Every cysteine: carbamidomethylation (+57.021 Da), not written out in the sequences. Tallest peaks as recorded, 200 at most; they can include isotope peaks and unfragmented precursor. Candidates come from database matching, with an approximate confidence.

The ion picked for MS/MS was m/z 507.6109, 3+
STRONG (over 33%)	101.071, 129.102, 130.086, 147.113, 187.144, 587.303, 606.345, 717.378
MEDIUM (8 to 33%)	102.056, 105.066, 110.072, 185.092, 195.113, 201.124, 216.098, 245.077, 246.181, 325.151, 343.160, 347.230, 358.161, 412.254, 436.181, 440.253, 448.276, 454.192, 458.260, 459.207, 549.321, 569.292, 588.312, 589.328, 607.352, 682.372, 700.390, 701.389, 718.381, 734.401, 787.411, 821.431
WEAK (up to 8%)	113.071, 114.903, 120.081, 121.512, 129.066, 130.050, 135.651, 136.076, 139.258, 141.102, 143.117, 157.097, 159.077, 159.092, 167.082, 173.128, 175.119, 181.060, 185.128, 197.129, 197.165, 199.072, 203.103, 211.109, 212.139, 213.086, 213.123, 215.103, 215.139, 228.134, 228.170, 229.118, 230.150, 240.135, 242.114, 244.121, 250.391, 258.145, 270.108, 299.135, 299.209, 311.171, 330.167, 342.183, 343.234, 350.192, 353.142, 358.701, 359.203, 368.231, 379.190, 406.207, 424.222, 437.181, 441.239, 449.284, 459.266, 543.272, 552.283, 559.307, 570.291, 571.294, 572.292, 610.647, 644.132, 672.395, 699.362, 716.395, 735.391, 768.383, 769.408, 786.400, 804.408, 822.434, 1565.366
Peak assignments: y6 = 606.345, y1-H2O = 129.102, b5 = 587.303, y1 = 147.113, y1-NH3 = 130.086, y7-NH3 = 717.378, Q immonium = 101.071, TL-CO internal = 187.144, b6 = 700.390, y2 = 246.181, b5-H2O = 569.292, y6 M+1 = 607.352, b4 = 458.260, b5 M+1 = 588.312, y3 = 347.230, y5 = 549.321, y7 = 734.401, DE internal = 245.077, y8 = 821.431, b7 = 787.411, LDE internal = 358.161, y4 = 448.276, b6-H2O = 682.372, LS internal = 201.124, y7-NH3 M+1 = 718.381, SQ internal = 216.098, TT-H2O internal = 185.092, E immonium = 102.056, TLDE internal = 459.207, b6 M+1 = 701.389, b4-H2O = 440.253, b3 = 343.234, LS-CO internal = 173.128, b5-H2O M+1 = 570.291, LD internal = 229.118, y8-NH3 = 804.408, y7-H2O = 716.395, GT internal = 159.077, b7-H2O = 769.408, y7-H2O++ = 358.701, a5 = 559.307, y8 M+1 = 822.434, b2 = 230.150, TL internal = 215.139, b4 M+1 = 459.266, y2-H2O = 228.170, b2-NH3 = 213.123, b4-NH3 = 441.239, TLD internal = 330.167, a6 = 672.395, y7-H2O++ M+1 = 359.203, b5-H2O M+2 = 571.294, b2-H2O = 212.139, TL-H2O internal = 197.129, b6-NH3++ = 342.183, TT internal = 203.103
Candidates:
  KTLDELSQGTTTVK (confident, 99%)
Calculated monoisotopic mass: 1519.8094 Da | Bond coverage: 12 of 13 | Protein: Epiplakin (EPPK1, P58107) | Taxon: Homo sapiens | Neutral mass: 1519.811 Da | Residues whose order the peaks leave open: K1-T2

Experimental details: organism=Homo sapiens. For digestion, trypsin was used. Fragmentation used: HCD.